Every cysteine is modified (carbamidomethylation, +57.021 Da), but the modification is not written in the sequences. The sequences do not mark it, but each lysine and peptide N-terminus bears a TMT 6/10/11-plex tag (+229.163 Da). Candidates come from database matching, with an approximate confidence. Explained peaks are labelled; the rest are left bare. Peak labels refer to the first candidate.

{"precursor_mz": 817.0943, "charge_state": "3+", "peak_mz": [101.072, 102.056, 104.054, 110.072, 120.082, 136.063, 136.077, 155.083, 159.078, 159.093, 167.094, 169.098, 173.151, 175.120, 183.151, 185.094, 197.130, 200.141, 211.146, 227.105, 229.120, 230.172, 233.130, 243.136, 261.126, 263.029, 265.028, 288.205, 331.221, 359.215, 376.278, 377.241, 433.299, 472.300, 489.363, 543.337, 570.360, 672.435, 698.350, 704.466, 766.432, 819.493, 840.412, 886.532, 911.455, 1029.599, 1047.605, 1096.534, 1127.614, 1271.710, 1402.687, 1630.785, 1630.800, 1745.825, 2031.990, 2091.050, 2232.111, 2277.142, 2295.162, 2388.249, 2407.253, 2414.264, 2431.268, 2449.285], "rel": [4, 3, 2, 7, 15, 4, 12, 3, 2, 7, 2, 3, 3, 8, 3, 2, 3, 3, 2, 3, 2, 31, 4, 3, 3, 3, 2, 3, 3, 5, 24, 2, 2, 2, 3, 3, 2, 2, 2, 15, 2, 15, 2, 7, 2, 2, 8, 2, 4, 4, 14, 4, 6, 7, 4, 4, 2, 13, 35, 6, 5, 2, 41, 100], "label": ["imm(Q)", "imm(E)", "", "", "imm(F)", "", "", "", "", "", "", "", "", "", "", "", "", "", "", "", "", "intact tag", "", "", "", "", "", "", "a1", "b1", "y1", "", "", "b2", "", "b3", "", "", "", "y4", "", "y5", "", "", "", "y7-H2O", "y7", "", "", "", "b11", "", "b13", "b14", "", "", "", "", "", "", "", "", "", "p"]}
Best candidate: ELAAFAQFASDLDDATRK with a sodium ion in place of a proton (+21.982 Da); the site is not settled (0.40); else another sequence or form (0.60)

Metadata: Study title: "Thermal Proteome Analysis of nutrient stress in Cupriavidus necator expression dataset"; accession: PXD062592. The sample analysed here came from Cupriavidus necator H16. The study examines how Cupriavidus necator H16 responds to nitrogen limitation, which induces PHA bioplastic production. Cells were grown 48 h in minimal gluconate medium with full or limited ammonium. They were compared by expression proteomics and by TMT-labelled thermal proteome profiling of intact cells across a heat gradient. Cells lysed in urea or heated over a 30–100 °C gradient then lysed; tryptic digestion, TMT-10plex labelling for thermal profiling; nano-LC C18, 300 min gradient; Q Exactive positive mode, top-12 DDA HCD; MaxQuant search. Sample conditions: strain: H16; material: cells. Proteolysis: trypsin. The experiment used Q Exactive as its mass spectrometer. Fragment peaks have been charge-reduced to 1+ wherever their charge could be determined.